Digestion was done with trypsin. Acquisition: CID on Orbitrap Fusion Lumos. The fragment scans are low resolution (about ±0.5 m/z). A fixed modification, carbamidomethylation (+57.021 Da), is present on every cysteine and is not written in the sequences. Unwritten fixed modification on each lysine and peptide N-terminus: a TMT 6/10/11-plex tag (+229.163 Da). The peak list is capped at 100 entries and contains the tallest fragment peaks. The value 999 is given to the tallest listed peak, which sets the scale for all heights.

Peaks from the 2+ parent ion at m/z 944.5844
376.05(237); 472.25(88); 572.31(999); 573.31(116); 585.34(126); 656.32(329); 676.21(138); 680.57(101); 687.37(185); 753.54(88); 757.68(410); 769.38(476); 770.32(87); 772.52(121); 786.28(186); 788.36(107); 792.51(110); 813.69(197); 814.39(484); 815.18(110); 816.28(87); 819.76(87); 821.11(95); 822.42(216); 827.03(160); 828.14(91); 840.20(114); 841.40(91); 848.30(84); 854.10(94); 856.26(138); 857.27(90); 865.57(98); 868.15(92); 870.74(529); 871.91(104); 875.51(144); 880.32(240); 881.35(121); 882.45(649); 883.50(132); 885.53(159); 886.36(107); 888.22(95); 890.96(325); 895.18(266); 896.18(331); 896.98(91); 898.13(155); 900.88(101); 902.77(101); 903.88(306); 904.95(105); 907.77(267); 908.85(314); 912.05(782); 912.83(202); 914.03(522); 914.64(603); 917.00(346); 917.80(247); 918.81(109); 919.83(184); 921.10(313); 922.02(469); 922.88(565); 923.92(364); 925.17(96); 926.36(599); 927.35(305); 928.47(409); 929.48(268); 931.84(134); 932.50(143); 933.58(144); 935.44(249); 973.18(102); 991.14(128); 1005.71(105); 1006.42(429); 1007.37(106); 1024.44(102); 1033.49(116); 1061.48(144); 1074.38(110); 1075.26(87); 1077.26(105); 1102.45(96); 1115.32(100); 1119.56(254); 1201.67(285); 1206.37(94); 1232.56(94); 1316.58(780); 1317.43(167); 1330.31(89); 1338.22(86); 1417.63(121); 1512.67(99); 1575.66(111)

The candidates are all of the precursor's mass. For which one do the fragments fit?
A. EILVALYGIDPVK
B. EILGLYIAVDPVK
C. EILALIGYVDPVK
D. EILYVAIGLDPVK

Chosen: C (EILALIGYVDPVK). The number of matched b and y ions is 10 for A, 12 for B, 16 for C and 10 for D.

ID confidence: confident, 99%
Matched peaks: [(376.05, "y1+"), (572.31, "y3+"), (687.37, "y4+"), (786.28, "y5+"), (1006.42, "y7+"), (1119.56, "y8+"), (1232.56, "y9+"), (472.25, "b2+"), (585.34, "b3+"), (656.32, "b4+"), (769.38, "b5+"), (882.45, "b6+"), (1201.67, "b9+"), (1316.58, "b10+"), (935.44, "precursor-H2O++"), (573.31, "y3+ M+1"), (770.32, "b5+ M+1"), (883.50, "b6+ M+1"), (1007.37, "y7+ M+1"), (1317.43, "b10+ M+1")]